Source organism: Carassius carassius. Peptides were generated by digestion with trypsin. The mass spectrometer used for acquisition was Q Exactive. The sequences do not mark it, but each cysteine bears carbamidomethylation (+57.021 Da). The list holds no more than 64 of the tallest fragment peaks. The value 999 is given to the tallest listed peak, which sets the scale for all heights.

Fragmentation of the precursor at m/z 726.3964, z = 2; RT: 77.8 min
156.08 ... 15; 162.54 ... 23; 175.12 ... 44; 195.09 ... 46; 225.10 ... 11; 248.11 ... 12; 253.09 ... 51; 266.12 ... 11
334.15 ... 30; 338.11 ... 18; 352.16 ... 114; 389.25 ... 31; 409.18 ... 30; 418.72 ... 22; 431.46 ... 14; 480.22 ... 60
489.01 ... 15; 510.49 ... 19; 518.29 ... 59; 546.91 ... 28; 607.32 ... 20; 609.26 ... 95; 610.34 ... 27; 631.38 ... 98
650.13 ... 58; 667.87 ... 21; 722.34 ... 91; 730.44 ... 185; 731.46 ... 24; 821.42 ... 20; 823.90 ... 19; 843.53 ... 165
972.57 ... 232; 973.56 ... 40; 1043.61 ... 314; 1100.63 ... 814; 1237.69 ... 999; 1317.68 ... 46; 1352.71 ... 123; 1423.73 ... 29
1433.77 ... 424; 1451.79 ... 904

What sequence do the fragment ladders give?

The precursor sits at m/z 726.3964 with charge 2+, so the neutral mass is 1450.778 Da.

Reading from the C-terminal end, the y series starts at water plus a proton (19.018):
y1 175.12: +156.10 = R
y3 389.25: +214.13 = a gap that fits L/I + T (order open)
y4 518.29: +129.04 = E
y5 631.38: +113.09 = L/I
y6 730.44: +99.06 = V
y7 843.53: +113.09 = L/I
y8 972.57: +129.04 = E
y9 1043.61: +71.04 = A
y10 1100.63: +57.02 = G
y11 1237.69: +137.06 = H
y12 1352.71: +115.02 = D
Intact peptide (MH+) less the final y ion: 99.08 = V

The b ions, taken from the N-terminus, build up from a proton (1.007):
b 352.16: +351.15 = unidentified residues
b 409.18: +57.02 = G
b 480.22: +71.04 = A
b 609.26: +129.04 = E
b 722.34: +113.08 = L/I
b 821.42: +99.08 = V

Combined: VDHGAELVLE{214.13}R. These steps give only the mass of each gap. L is written for L/I.

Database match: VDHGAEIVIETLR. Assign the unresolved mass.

- TL: calculated 214.132, observed 214.13
Calculated mass 1450.778 Da; observed 1450.778 Da.

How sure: 0.99
Fragment assignments: 175.12 is y(1) +R | 389.25 is y(3) +TL | 518.29 is y(4) +E | 631.38 is y(5) +I | 730.44 is y(6) +V | 843.53 is y(7) +I | 972.57 is y(8) +E | 1043.61 is y(9) +A | 1100.63 is y(10) +G | 1237.69 is y(11) +H | 1352.71 is y(12) +D | 352.16 is b(3) +VDH | 409.18 is b(4) +G | 480.22 is b(5) +A | 609.26 is b(6) +E | 722.34 is b(7) +I | 821.42 is b(8) +V | 610.34 is y(11)-H2O^2+ | 334.15 is b(3)-H2O | 1451.79 is parent | 195.09 is int(HG) | 225.10 is int(DH-CO) | 253.09 is int(DH) | 266.12 is int(HGA)